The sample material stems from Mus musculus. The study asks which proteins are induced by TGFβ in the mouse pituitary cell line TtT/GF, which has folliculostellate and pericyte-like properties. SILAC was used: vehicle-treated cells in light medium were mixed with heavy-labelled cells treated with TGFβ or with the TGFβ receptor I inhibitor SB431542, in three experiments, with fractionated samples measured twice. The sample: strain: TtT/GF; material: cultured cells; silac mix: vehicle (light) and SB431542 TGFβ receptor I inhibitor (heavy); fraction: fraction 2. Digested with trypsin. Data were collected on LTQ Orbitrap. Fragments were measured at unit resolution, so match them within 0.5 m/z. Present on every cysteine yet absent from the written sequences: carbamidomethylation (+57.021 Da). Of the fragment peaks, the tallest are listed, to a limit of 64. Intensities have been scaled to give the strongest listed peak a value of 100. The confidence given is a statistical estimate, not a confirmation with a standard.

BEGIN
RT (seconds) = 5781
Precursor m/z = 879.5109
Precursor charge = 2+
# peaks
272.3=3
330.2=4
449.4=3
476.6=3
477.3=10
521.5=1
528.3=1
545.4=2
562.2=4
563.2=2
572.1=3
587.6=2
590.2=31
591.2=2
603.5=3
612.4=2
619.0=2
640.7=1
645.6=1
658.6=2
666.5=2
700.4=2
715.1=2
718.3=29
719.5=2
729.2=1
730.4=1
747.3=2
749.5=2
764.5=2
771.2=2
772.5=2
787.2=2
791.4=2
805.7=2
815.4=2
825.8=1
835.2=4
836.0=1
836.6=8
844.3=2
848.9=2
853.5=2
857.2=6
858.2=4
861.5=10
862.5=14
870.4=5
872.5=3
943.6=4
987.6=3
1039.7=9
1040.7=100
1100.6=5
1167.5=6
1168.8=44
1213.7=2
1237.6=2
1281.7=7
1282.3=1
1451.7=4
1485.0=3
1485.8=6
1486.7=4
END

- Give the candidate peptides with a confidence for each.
  DVDFIQPPVLLTLGPK(+6.02)
Estimated probability: 0.99
Not ruled out: none close

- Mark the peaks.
  330.2 [b3], 449.4 [a4], 477.3 [b4], 562.2 [a5], 572.1 [b5-H2O], 590.2 [b5], 591.2 [b5 M+1], 700.4 [b6-H2O], 715.1 [y13²⁺], 718.3 [b6], 719.5 [b6 M+1], 772.5 [y14²⁺], 815.4 [b7], 870.4 [precursor-H2O²⁺], 943.6 [y9], 1040.7 [y10], 1168.8 [y11], 1281.7 [y12], 1451.7 [b13]

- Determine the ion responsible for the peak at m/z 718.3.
  Peak at m/z 718.3, assigned b6: the first 6 residues (DVDFIQ), charge 1+.